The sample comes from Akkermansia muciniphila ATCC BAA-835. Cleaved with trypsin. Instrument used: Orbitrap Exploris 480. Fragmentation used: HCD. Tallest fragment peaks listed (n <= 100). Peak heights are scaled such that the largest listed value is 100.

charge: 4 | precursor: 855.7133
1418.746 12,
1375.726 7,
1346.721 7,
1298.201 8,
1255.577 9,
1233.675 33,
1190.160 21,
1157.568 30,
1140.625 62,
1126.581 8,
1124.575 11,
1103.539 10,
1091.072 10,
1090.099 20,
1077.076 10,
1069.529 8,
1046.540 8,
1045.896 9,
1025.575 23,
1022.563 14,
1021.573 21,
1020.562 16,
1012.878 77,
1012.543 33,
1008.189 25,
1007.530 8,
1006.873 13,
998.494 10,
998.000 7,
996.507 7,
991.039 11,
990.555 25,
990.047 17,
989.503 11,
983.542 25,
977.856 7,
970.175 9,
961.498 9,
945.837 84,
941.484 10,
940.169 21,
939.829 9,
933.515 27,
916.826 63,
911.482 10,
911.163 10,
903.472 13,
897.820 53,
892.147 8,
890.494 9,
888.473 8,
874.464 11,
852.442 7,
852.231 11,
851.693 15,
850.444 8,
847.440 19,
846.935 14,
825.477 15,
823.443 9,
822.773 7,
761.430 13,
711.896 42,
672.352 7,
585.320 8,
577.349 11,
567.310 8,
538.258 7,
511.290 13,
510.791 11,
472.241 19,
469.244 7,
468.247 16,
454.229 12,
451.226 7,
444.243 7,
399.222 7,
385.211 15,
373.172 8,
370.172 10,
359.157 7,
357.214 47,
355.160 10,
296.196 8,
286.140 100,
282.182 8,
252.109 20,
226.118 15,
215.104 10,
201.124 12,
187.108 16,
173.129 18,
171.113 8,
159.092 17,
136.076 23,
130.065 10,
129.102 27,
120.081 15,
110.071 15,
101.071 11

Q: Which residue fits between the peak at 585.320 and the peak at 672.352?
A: The match is serine (S): gap 87.032, residue mass 87.032.

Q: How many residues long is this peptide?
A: A total of 32 residues.

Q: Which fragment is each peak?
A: 577.349 [y9 2+], 711.896 [y12 2+], 761.430 [y13 2+], 825.477 [y14 2+], 933.515 [y16 2+], 990.047 [y17 2+], 1025.575 [y18 2+], 1090.099 [y19 2+], 1140.625 [y20 2+], 1190.160 [y21 2+], 1233.675 [y22 2+], 822.773 [y22 3+], 897.820 [y24 3+], 916.826 [y25 3+], 945.837 [y26 3+], 983.542 [y27 3+], 1012.543 [y28 3+], 171.113 [b2], 286.140 [b3], 385.211 [b4], 472.241 [b5], 585.320 [b6], 672.352 [b7], 903.472 [b27 3+], 129.102 [y1-H2O], 454.229 [b5-H2O], 567.310 [b6-H2O], 941.484 [b19-NH3 2+], 357.214 [a4], 444.243 [a5], 173.129 [int SL-CO], 187.108 [int VS], 201.124 [int SL], 215.104 [int DV], 226.118 [int PQ], 359.157 [int GDVS], 370.172 [int SGPQ], 101.071 [imm. Q], 120.081 [imm. F], 136.076 [imm. Y], 990.555 [y17 2+ isotope], 1012.878 [y28 3+ isotope]

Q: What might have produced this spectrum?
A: LGDVSLSGPQSVTEALSEKVPGDRITAVFYRK
Confidence in the match: 99%